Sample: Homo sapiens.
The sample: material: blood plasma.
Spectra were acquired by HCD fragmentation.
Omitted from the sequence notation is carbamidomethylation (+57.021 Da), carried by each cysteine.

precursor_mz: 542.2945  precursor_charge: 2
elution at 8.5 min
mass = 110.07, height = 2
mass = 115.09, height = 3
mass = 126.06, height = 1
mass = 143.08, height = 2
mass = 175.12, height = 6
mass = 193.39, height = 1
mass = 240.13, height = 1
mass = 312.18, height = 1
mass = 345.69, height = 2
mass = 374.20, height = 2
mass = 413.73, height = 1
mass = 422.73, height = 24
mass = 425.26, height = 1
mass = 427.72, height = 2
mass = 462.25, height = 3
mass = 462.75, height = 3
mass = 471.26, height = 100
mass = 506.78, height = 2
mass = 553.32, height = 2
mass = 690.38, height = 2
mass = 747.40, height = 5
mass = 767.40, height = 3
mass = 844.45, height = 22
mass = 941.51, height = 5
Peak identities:
y1 +R	175.12
y2 +H	312.18
y3 +L	425.26
y4 +Q	553.32
y5 +H	690.38
y5(2+)	345.69
y6 +G	747.40
y6(2+)	374.20
y7 +P	844.45
y7(2+)	422.73
y8 +P	941.51
y8(2+)	471.26
y9(2+) +A	506.78
b2 +AA	143.08
b3 +P	240.13
y8-NH3(2+)	462.75
a2	115.09
imm. H	110.07
Candidate peptides:
#1 AAPPGHQLHR, 0.99
Intensity explained: 95% | Backbone bonds with an ion: 9 of 9 | From protein: Alpha-2-HS-glycoprotein (AHSG, P02765) | Taxon: Homo sapiens | Measured neutral mass: 1082.574 Da | Order not shown by the fragments: none